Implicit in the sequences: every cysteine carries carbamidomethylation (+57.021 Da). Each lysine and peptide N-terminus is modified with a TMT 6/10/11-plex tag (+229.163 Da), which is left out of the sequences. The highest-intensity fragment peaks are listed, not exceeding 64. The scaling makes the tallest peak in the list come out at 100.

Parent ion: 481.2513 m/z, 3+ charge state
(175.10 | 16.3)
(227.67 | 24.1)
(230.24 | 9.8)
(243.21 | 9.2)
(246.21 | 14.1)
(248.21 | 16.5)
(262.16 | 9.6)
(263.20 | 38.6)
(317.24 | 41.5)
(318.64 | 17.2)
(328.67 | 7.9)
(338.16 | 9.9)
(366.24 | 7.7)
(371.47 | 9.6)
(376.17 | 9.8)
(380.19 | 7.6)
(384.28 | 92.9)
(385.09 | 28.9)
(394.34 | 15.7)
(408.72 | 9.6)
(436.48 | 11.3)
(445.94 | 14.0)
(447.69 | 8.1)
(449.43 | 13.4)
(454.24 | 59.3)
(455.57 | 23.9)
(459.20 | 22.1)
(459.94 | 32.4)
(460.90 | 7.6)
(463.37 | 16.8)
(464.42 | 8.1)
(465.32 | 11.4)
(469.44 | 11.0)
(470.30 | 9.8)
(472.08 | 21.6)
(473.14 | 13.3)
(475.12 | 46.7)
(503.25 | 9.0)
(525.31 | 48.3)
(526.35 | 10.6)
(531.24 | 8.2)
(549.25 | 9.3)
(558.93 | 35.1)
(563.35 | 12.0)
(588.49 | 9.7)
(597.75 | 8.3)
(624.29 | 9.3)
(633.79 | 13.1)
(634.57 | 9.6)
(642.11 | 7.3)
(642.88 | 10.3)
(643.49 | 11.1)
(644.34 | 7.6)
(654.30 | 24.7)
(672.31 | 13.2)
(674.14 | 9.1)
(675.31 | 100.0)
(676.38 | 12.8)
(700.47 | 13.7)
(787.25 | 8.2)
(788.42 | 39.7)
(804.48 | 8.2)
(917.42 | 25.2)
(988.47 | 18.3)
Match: LCGDLEAHAAR, probability 99%
Calculated mass: 1440.7346 Da
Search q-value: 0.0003
Taxon: Paratrimastix pyriformis
Measured neutral mass: 1440.732 Da
Residues whose order the peaks leave open: L1-C2, G3-D4
Identified fragments: 175.10 y1, 227.67 y4^2, 246.21 y2, 263.20 y5^2, 317.24 y3, 384.28 y7^2, 454.24 y4, 459.20 b6^2, 503.25 b2, 525.31 y5, 526.35 y5 iso1, 563.35 b8^2, 654.30 y6, 675.31 b4, 676.38 b4 iso1, 788.42 b5, 917.42 b6, 988.47 b7

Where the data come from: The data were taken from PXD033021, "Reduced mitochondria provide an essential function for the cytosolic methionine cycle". Material from Paratrimastix pyriformis was analysed. Recorded for this sample: material: cells; tmt channels: differential centrifugation subcellular fractions (LOPIT). The digestion used trypsin. The spectra come from Orbitrap Fusion, and fragmentation was by CID. Expect fragment mass errors of up to 0.5 m/z.